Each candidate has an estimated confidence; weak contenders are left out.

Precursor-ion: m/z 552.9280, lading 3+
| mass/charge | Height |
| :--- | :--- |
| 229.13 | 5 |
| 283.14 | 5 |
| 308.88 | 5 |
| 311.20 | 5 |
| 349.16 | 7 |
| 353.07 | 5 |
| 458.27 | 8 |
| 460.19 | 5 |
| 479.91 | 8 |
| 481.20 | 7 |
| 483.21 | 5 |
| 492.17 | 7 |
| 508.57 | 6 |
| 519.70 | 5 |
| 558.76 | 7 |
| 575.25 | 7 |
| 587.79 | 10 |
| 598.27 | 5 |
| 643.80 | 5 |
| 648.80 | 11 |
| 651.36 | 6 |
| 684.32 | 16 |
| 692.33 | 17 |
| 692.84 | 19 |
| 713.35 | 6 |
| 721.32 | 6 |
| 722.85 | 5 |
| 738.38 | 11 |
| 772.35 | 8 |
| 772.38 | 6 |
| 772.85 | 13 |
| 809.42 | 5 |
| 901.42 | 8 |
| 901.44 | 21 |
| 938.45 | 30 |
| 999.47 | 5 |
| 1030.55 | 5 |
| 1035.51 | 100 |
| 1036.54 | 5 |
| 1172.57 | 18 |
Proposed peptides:
1. LC(cam)PNHPEASFSLER | 0.99
Modified residues: carbamidomethylation on C2; Theoretical neutral mass: 1655.7726 Da; Error: -6.3 ppm; Matched intensity: 56%; Bonds covered: 9 of 13
Peaks accounted for:
- y5, 651.36
- y6 +S, 738.38
- y7 +A, 809.42
- y8 +E, 938.45
- y9 +P, 1035.51
- y10 +H, 1172.57
- y11(2+) +N, 643.80
- y12(2+) +P, 692.33
- y13(2+) +C(cam), 772.35
- internal PNH, 349.16
- internal PNHPE, 575.25
- y12(2+) isotope, 692.84
- y13(2+) isotope, 772.85

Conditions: Digestion of the proteins employed trypsin. Mass spectrometer: timsTOF Pro.